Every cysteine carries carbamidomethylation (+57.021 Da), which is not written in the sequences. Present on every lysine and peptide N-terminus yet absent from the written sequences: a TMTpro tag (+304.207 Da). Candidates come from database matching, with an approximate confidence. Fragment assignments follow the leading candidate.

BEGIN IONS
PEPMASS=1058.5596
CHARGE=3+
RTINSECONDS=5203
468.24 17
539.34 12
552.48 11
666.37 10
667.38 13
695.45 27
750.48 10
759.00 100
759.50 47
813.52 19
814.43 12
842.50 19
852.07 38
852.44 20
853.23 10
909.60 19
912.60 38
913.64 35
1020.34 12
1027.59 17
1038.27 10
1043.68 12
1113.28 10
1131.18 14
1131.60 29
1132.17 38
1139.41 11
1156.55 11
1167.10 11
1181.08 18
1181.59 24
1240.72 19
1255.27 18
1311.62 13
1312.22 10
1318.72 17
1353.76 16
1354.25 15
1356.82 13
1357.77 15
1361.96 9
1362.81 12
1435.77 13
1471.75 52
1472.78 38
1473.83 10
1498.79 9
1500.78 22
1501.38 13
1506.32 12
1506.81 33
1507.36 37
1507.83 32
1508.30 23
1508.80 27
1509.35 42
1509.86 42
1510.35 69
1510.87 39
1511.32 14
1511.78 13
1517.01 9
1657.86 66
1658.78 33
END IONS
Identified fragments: 468.24 [b1], 539.34 [b2], 552.48 [y2], 666.37 [y3], 695.45 [b4], 759.00 [y8²⁺], 813.52 [y4], 814.43 [y4 13C], 842.50 [b5], 852.07 [y10²⁺], 909.60 [y11²⁺], 912.60 [y5], 1027.59 [y6], 1131.18 [y15²⁺], 1156.55 [b8], 1181.59 [b17²⁺], 1311.62 [b19²⁺], 1356.82 [b10], 1471.75 [b11], 1472.78 [b11 13C], 1517.01 [y8], 1657.86 [b13], 1658.78 [b13 13C]
Peptide matches: {"YAGVFAENAEDADGKDVFNTK": "almost certain"}
PTMs: only the fixed ones
Elemental formula: C123[13C]21H220N28[15N]6O45
Error: +2.2 ppm
Explained intensity: 41%
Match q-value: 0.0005
Source protein: C1GALT1-specific chaperone 1 (C1GALT1C1, F6TJI6)
Taxon: Macaca mulatta
Neutral mass: 3172.657 Da

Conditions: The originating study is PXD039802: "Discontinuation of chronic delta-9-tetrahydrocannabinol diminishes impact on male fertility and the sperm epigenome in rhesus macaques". The sample comes from Macaca mulatta. Recorded for this sample: run type: fraction series; material: seminal fluid; mixed conditions: pre-THC, moderate THC, heavy THC and post-discontinuation samples plus pooled reference. The digest was prepared with trypsin. Source instrument: Orbitrap Fusion. The fragment scans are low resolution (about ±0.5 m/z).